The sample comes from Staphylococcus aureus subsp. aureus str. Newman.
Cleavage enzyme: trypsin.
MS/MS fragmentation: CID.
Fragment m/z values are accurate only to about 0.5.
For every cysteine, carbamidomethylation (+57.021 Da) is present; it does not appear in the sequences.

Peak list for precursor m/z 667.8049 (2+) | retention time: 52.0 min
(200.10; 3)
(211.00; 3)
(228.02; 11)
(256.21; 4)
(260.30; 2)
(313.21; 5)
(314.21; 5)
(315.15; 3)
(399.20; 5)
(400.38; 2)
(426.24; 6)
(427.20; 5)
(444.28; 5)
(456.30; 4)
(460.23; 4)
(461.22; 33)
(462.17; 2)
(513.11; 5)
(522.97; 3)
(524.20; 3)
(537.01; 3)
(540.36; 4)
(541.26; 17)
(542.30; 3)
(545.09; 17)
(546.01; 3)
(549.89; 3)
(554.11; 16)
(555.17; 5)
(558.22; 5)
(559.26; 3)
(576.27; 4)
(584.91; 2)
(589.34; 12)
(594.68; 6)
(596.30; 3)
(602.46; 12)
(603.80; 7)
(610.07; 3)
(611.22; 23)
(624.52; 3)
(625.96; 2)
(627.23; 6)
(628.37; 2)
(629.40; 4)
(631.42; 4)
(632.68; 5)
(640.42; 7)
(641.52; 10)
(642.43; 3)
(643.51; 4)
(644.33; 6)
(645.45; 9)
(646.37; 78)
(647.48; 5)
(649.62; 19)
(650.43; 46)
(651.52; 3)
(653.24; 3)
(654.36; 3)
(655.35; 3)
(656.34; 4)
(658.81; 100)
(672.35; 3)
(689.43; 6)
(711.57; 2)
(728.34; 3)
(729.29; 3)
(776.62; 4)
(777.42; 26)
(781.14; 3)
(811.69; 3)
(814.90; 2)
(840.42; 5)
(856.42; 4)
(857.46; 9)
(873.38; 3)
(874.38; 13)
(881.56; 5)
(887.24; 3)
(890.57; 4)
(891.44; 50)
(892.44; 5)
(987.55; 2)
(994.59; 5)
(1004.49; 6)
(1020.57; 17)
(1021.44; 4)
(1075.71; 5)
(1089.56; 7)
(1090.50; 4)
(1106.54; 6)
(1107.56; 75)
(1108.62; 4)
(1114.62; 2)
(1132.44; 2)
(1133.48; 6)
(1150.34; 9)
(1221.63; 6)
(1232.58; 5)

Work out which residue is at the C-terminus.
R (arginine).

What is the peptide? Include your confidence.
INSENMGQFER(+10.01), confident

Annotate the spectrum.
200.10 is a2, 228.02 is b2, 314.21 is y2, 426.24 is b4-H2O, 461.22 is y3, 462.17 is y3 M+1, 540.36 is b5-H2O, 541.26 is b5-NH3, 542.30 is b5-NH3 M+1, 554.11 is y9++, 558.22 is b5, 589.34 is y4, 602.46 is y10-H2O++, 611.22 is y10++, 646.37 is y5, 647.48 is y5 M+1, 658.81 is precursor-H2O++, 672.35 is b6-NH3, 689.43 is b6, 728.34 is b7-H2O, 729.29 is b7-NH3, 777.42 is y6, 856.42 is b8-H2O, 857.46 is b8-NH3, 873.38 is y7-H2O, 874.38 is b8, 891.44 is y7, 892.44 is y7 M+1, 1004.49 is b9-NH3, 1020.57 is y8, 1089.56 is y9-H2O, 1107.56 is y9, 1108.62 is y9 M+1, 1132.44 is b10-H2O, 1133.48 is b10-NH3, 1221.63 is y10

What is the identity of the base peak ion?
The peak at m/z 658.81 is the ion precursor-H2O++, which here means the whole peptide after loss of water.

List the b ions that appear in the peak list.
b2, b5, b6 and b8.

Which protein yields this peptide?
Iron-sulfur cluster assembly SufBD family protein SAV0846 (SAV0846, Q99VF9), residues 204 to 214.

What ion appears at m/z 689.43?
Peak m/z 689.43 -> b6: the first 6 residues (INSENM), charge 1+.